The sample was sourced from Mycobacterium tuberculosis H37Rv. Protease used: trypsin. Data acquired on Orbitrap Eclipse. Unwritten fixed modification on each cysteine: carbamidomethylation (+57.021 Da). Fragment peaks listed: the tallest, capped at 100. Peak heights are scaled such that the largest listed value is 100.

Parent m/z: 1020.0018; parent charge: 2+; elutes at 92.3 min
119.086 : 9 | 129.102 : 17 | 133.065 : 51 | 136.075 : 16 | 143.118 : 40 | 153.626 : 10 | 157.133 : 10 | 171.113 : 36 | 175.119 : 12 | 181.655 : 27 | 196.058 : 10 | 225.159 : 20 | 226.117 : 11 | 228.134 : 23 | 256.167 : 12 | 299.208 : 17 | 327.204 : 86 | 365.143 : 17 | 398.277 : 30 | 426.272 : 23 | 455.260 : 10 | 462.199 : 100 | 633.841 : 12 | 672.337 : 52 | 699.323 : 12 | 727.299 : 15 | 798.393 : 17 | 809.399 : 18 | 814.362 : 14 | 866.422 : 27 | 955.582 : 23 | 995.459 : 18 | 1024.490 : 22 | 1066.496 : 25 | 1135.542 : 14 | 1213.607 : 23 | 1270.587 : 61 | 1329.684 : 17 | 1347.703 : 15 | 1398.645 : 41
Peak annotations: 143.12 = a2, 171.11 = b2, 226.12 = PAG internal, 228.13 = VQ internal, 256.17 = VVG internal, 299.21 = a4, 327.20 = b4, 365.14 = y3, 398.28 = a5, 426.27 = b5, 462.20 = y4, 672.34 = y6, 809.40 = y7, 866.42 = y8, 995.46 = y9, 1066.50 = y10, 1270.59 = y12, 1398.65 = y14
Likeliest peptide: AVVGVQSGAGFAEGHPLPAGW(+31.99), 0.85; alternatively none of these, 0.15
Precursor error: -0.9 ppm
Neutral mass: 2037.989 Da
Residues the ladder does not order: A1-V2, V3-G4, Q6-S7, G8-A9, G10-F11, P16-L17, A19-W21